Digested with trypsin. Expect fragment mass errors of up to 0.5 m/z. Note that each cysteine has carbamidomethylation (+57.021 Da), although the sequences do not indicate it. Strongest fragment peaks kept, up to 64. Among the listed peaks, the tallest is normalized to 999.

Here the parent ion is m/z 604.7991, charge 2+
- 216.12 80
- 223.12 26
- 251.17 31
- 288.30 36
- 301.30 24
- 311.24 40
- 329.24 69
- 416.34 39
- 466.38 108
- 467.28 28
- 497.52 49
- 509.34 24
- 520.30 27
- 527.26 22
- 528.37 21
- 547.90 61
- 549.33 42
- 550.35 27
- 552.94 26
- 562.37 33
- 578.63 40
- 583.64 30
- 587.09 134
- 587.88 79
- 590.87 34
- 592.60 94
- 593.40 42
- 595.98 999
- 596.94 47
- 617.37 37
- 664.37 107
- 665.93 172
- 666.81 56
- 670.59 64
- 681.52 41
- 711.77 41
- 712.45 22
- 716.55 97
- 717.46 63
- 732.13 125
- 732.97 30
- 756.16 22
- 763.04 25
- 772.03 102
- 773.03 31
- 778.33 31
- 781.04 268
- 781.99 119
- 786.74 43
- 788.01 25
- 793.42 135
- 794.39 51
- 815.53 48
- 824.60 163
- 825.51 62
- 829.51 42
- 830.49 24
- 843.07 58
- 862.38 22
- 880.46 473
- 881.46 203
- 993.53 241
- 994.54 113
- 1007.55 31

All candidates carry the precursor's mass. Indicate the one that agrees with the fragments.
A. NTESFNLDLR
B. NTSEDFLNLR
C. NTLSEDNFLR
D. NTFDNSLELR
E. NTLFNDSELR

C
Matching the b and y ions to the spectrum gives 5 for A, 5 for B, 11 for C, 7 for D and 8 for E.

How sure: secure
Ion assignments: 595.98: precursor-H2O 2+ | 880.46: y7 | 993.53: y8 | 881.46: y7 isotope | 793.42: y6 | 994.54: y8 isotope | 664.37: y5 | 216.12: b2 | 329.24: b3 | 794.39: y6 isotope | 549.33: y4 | 311.24: b3-H2O | 416.34: b4 | 288.30: y2 | 301.30: a3 | 862.38: y7-H2O | 527.26: b5-H2O